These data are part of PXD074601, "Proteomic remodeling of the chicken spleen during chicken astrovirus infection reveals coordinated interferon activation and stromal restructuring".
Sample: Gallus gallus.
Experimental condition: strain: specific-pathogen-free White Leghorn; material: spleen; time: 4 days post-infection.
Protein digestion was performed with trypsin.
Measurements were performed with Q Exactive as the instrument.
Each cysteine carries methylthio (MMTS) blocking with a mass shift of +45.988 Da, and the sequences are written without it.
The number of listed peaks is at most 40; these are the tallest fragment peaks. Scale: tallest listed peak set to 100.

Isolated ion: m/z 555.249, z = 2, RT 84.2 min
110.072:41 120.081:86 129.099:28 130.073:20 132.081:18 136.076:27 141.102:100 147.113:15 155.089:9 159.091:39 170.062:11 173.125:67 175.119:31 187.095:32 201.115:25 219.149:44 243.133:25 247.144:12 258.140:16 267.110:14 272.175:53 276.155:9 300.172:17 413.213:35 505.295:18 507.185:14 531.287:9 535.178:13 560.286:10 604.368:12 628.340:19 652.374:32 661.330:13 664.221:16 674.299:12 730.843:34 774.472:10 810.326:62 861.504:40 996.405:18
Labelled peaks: 147.113 y(1) | 276.155 y(2) | 413.213 y(3) | 560.286 y(4) | 661.330 y(5) | 810.326 y(6) | 996.405 y(7) | 300.172 b(2) | 272.175 a(2) | 535.178 int. CTFH | 110.072 immonium H | 120.081 immonium F | 159.091 immonium W
Top candidate: LWCTFHEK
ID confidence: 99%
Lower-ranked matches: n/a
Mods: only the fixed ones | Theoretical neutral mass: 1108.4834 Da | Cleavages seen: 7 of 7 | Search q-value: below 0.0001 | Observed mass: 1108.483 Da